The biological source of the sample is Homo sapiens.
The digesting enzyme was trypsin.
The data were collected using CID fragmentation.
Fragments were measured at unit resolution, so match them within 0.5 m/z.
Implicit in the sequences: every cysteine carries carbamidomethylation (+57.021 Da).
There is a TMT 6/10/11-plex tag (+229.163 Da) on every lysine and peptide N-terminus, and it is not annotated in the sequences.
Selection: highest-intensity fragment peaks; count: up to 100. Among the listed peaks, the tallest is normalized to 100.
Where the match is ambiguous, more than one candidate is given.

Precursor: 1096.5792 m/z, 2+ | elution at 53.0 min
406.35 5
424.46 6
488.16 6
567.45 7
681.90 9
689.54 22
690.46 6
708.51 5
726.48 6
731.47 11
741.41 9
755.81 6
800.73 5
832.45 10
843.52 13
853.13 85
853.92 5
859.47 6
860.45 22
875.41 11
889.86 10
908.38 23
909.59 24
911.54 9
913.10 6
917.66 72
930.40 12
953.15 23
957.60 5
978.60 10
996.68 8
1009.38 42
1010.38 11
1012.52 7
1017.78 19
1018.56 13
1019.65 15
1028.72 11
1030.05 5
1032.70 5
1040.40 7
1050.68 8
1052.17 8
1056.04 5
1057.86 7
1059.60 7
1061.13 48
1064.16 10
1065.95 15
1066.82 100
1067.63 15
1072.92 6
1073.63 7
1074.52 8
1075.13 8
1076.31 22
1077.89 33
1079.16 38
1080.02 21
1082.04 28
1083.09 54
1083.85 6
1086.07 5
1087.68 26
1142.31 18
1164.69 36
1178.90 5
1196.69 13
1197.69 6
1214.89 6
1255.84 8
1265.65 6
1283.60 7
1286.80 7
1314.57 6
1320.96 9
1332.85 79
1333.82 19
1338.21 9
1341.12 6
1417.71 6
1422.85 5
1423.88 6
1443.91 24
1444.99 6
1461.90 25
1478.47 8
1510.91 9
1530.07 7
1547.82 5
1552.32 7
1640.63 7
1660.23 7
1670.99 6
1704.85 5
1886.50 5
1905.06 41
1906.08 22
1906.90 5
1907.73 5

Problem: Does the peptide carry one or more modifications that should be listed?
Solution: No, none to report.

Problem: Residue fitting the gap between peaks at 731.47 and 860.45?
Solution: The gap comes to 128.98. The residue that fits is glutamate (E), residue mass 129.04.

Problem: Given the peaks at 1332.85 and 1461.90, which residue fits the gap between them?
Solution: With a residue mass of 129.04, glutamate (E) matches the gap of 129.05.

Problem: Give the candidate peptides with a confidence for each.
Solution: EESREPAPASPAPAGVEIR
Conf.: confident

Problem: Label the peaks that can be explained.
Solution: 731.47 b4, 741.41 y7, 832.45 a5, 843.52 b5-NH3, 853.13 y17++, 860.45 b5, 909.59 y9, 917.66 y18++, 953.15 b17++, 957.60 b6, 978.60 y10-H2O, 996.68 y10, 1028.72 b7, 1050.68 y11-NH3, 1067.63 y11, 1087.68 p-H2O++, 1164.69 y12, 1196.69 b9, 1197.69 b9 iso1, 1265.65 b10-H2O, 1283.60 b10, 1332.85 y14, 1333.82 y14 iso1, 1423.88 a12, 1443.91 y15-H2O, 1444.99 y15-H2O iso1, 1461.90 y15, 1704.85 y17, 1905.06 b17, 1906.08 b17 iso1

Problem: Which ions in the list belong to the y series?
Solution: y7, y9, y10, y11, y12, y14, y15, y17 and y18.